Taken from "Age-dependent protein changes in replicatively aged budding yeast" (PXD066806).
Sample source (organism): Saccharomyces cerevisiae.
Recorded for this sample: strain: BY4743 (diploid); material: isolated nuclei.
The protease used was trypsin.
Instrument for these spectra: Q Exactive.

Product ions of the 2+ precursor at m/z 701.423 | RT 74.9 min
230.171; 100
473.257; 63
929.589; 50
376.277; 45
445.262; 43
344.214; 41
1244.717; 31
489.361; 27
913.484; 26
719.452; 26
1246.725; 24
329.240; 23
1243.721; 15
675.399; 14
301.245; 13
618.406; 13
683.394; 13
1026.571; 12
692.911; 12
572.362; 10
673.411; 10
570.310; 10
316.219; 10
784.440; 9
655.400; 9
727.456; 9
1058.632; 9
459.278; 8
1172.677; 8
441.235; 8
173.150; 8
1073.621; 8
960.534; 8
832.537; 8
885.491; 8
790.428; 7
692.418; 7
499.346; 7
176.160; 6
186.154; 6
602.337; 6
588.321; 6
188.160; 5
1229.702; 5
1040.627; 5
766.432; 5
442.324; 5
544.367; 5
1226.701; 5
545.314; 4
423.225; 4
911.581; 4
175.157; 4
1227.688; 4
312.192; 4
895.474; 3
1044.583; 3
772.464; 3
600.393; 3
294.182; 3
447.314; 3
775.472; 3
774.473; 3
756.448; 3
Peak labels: 230.17 cleaved tag; 376.28 y1; 329.24 b1; 675.40 y5; 301.25 a1; 692.91 parent-NH3++; 727.46 b5; 1073.62 y9; 960.53 y8; 790.43 y6; 692.42 parent-H2O++; 499.35 b3; 442.32 b2; 447.31 y2
Interpretation: [+229.1629]-VIGIDGGNAK[+229.1629] [near certain, 99%]
Modified residues: a TMT 6/10/11-plex tag on the N-terminus and a TMT 6/10/11-plex tag on K10
Calculated mass: 1400.8393 Da
Bond coverage: 7 of 9
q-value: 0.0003
Observed mass: 1400.831 Da